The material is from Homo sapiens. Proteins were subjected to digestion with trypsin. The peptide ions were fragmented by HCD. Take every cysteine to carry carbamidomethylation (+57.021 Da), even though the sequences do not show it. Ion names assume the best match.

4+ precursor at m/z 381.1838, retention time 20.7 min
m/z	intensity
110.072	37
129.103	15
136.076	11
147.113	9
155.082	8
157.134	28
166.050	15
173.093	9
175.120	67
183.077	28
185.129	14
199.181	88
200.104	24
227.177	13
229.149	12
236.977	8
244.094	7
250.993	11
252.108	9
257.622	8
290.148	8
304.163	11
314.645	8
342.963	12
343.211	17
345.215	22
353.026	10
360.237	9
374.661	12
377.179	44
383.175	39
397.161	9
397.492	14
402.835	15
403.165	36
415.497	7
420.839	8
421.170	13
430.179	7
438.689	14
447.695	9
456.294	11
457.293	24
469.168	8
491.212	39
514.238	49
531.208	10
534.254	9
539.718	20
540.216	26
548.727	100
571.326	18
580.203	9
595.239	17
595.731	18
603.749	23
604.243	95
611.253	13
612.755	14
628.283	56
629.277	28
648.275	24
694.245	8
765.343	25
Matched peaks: 175.120 is y1 +R; 290.148 is y2 +D; 377.179 is y3 +S; 514.238 is y4 +H; 257.622 is y4(2+); 628.283 is y5 +N; 314.645 is y5(2+); 765.343 is y6 +H; 383.175 is y6(2+); 447.695 is y7(2+) +E; 491.212 is y8(2+) +S; 548.727 is y9(2+) +D; 612.755 is y10(2+) +Q; 648.275 is y11(2+) +A; 227.177 is b2 +LL; 611.253 is y5-17; 374.661 is y6-17(2+); 438.689 is y7-18(2+); 539.718 is y9-18(2+); 540.216 is y9-17(2+); 603.749 is y10-18(2+); 604.243 is y10-17(2+); 199.181 is a2; 157.134 is internal LA-28; 185.129 is internal LA; 200.104 is internal AQ; 244.094 is internal QD; 252.108 is internal HN; 469.168 is internal DSEH; 110.072 is imm(H)
Candidates, best first: {"LLAQDSEHNHSDR": "99%"}
Modifications: none | Elemental formula: C61H96N22O24 | Mass error: +6.1 ppm | Taxon: Homo sapiens | Precursor neutral mass: 1520.706 Da | Stretches of unproven order: none